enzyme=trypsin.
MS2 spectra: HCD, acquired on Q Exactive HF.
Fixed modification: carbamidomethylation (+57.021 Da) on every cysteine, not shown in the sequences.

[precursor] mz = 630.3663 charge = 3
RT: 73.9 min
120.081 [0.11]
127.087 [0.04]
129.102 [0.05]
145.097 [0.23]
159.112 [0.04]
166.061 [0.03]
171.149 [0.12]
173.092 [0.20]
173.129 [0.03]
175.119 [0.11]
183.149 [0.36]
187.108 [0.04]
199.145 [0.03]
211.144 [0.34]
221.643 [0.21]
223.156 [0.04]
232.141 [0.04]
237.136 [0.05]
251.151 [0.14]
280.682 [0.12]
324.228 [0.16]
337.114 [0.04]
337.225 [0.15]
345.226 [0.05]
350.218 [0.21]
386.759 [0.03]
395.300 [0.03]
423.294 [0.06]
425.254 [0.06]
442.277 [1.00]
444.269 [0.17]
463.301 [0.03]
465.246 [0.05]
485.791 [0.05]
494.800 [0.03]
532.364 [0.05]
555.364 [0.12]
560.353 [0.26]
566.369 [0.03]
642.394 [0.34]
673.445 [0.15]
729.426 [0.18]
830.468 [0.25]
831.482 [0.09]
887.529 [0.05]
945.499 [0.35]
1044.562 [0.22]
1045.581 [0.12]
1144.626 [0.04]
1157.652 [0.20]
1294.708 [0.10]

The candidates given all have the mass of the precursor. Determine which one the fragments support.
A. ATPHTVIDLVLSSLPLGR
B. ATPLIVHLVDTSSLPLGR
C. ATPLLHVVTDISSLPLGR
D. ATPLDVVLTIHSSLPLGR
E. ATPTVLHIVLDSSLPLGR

Result: B, ATPLIVHLVDTSSLPLGR. Matched b and y ions by option: 9 for A, 14 for B, 10 for C, 9 for D and 9 for E.

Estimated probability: 99%
Assignments: y4 = 442.277, internal-PL-CO = 183.149, y9 = 945.499, internal-PL = 211.144, y6 = 642.394, internal-PLIVH = 560.353, y8 = 830.468, a2 = 145.097, y10 = 1044.562, internal-IVH = 350.218, y4(2+) = 221.643, y11 = 1157.652, b2 = 173.092, y7 = 729.426, internal-PLI = 324.228, internal-PLIVHL = 673.445, internal-HL = 251.151, y5 = 555.364, y1 = 175.119, y12 = 1294.708, internal-PLIV = 423.294, y4-NH3 = 425.254, internal-VH = 237.136, internal-HLVD = 465.246, y3 = 345.226, y2 = 232.141, internal-HL-CO = 223.156, internal-LIVH = 463.301